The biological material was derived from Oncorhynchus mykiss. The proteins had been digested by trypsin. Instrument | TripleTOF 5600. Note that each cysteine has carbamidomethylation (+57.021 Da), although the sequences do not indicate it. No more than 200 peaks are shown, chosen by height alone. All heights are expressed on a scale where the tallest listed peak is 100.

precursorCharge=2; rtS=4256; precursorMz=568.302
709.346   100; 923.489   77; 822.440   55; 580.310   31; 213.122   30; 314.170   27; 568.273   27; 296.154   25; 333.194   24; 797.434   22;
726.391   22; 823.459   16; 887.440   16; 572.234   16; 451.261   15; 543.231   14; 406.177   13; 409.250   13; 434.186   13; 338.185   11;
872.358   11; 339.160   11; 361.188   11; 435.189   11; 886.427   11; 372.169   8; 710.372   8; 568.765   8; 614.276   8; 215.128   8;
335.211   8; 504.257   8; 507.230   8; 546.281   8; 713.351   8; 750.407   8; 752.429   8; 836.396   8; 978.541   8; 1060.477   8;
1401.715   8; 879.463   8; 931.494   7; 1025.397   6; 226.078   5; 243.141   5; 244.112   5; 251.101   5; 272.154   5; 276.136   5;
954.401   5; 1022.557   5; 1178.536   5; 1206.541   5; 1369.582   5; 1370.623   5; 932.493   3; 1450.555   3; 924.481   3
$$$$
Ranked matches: {"[Acetyl]-AVTIEELYR": "near certain"}
Modified residues: acetylation on the N-terminus | Elemental formula: C51H82N12O17 | Matched intensity: 43% | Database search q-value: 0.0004 | Measured neutral mass: 1134.589 Da | Order not fixed by the main ion series: Y8-R9
Peak assignments: 213.122 = b2+ | 314.170 = b3+ | 338.185 = y2+ | 409.250 = b4-H2O+ | 451.261 = y3+ | 580.310 = y4+ | 709.346 = y5+ | 822.440 = y6+ | 923.489 = y7+ | 1022.557 = y8+